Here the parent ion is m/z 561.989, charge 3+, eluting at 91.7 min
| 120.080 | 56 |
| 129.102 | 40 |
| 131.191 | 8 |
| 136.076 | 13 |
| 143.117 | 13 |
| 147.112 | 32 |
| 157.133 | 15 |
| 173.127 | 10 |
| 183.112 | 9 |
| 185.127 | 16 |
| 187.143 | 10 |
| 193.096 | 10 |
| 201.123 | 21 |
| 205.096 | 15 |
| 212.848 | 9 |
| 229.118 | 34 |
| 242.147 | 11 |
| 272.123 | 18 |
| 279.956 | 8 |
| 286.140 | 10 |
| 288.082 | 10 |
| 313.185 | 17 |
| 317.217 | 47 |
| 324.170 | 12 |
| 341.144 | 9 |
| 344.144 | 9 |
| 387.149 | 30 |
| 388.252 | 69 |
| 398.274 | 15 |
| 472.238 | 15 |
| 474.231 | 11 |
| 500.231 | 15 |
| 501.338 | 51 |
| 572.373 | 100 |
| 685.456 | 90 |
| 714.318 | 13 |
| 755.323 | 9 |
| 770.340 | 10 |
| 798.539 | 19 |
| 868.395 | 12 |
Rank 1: LDDGVVDATLLAIAGLK
Conf.: firm, 99%
Other candidates: -
Chemical formula: C75H130N18O25; Calculated monoisotopic mass: 1682.9455 Da; Share of listed intensity explained: 75%; Cleavages seen: 11 of 16; Observed mass: 1682.945 Da; Order taken from the database: L1-D2, G4-V5, V6-D7, A8-T9, G15-L16
Ions assigned: 147.112 y1, 317.217 y3, 388.252 y4, 501.338 y5, 572.373 y6, 685.456 y7, 798.539 y8, 229.118 b2, 344.144 b3, 500.231 b5, 714.318 b7, 129.102 y1-H2O, 868.395 b9-H2O, 201.123 a2, 472.238 a5, 157.133 int LA-CO, 185.127 int LA, 242.147 int IAG, 272.123 int DGV, 286.140 int VDA, 288.082 int DDG, 313.185 int AIAG, 387.149 int DDGV

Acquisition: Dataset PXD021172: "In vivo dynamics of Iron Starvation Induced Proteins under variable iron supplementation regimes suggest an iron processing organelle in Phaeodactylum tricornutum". Sample organism: Phaeodactylum tricornutum. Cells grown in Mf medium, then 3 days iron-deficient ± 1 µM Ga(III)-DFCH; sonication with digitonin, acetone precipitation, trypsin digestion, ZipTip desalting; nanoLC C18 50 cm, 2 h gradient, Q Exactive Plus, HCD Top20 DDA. The sample: material: cells. The enzyme used for digestion was trypsin. The instrument in this experiment was Q Exactive Plus.